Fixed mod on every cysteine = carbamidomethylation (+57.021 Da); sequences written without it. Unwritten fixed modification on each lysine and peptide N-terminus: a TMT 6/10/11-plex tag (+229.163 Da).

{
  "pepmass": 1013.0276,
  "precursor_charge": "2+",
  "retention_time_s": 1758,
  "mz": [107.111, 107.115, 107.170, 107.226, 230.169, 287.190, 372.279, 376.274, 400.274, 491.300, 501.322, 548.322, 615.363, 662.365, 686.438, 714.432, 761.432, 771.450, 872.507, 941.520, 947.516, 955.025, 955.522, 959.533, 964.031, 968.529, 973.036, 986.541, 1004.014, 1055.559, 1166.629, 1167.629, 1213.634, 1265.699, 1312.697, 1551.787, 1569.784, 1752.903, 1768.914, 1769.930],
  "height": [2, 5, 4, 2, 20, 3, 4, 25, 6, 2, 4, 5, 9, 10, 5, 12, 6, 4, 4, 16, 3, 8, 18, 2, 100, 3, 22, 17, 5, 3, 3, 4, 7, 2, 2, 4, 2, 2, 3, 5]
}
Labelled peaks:
230.169,tag ion
287.190,b1
372.279,a2
376.274,y1
400.274,b2
491.300,y2
501.322,b3
548.322,y3
615.363,b4
662.365,y4
686.438,a5
714.432,b5
761.432,y5
771.450,b6
872.507,b7
941.520,y7-H3PO4
964.031,p-H3PO4++
968.529,b8-H2O
986.541,b8
1004.014,p-H2O++
1055.559,y8-H3PO4
1166.629,b10-H3PO4
1167.629,b10-H3PO4 M+1
1213.634,y10-H3PO4
1265.699,b11-H3PO4
1312.697,y11-H3PO4
1551.787,b14-H3PO4
Best candidate: GITNVGTNPT[Phospho]VNGDK, probability 0.99
Monoisotopic mass: 2024.0345 Da
Error: +3.0 ppm
Matched intensity: 78%
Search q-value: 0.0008
Source protein: Riboflavin biosynthesis protein (CA_C1806, Q97I47)
Protein's organism: Clostridium acetobutylicum
Precursor neutral mass: 2024.041 Da
Order not shown by the fragments: P9-T10

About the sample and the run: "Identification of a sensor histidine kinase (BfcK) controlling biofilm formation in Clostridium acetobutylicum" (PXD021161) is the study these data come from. Sample source (organism): Clostridium acetobutylicum. Experimental condition: medium: P2 fermentation medium. Digestion of the proteins employed trypsin. Setup: Q Exactive, HCD.